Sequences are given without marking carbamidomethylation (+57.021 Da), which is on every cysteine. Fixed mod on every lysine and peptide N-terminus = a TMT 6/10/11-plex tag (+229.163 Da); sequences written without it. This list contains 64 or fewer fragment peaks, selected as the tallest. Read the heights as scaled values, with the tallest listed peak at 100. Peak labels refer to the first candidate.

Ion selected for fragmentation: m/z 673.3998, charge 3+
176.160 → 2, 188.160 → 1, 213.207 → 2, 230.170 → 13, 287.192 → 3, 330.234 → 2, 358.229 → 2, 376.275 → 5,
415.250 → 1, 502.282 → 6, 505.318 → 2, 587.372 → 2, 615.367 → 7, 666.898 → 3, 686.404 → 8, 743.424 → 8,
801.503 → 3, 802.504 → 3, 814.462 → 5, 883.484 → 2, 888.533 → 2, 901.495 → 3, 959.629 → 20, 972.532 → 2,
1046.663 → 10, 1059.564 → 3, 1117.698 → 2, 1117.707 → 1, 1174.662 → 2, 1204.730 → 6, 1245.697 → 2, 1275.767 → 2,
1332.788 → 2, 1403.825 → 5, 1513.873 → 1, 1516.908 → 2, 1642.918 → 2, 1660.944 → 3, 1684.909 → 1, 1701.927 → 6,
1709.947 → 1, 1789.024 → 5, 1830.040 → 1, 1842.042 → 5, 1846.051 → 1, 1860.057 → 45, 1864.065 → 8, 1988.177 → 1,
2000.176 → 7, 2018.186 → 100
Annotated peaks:
- tag ion, 230.170
- b1, 287.192
- a2, 330.234
- b2, 358.229
- y1, 376.275
- b3, 415.250
- b4, 502.282
- y2, 505.318
- a5, 587.372
- b5, 615.367
- y9^2+, 666.898
- b6, 686.404
- b7, 743.424
- b8, 814.462
- b9-H2O, 883.484
- b9, 901.495
- y4, 959.629
- b10, 972.532
- y5, 1046.663
- b11, 1059.564
- y6, 1117.698
- y7, 1204.730
- y8, 1275.767
- y9, 1332.788
- y10, 1403.825
- b13, 1513.873
- y11, 1516.908
- b14, 1642.918
- precursor, 2018.186
Suggested sequence: GAGSIAGASASPKEK
Probability: 99%
Chemical formula: C79[13C]12H155N20[15N]3O27; Monoisotopic mass: 2017.1776 Da; Error: -0.0 ppm; Share of listed intensity explained: 69%; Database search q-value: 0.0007; Source protein: Desmoplakin (DSP, P15924); Location: 2014-2028; Measured neutral mass: 2017.178 Da; Order not fixed by the main ion series: P12-K13

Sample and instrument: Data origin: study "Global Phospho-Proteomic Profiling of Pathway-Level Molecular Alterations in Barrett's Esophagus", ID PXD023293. The sample under study is from Homo sapiens. Sample conditions: material: esophageal biopsy; multiplexed: Barrett's esophagus, paired adjacent normal and non-Barrett's control biopsies. The peptides come from proteins digested with trypsin. The mass spectrometer was Q Exactive HF-X. Where isotope peaks gave a fragment's charge, it was converted to its singly charged m/z.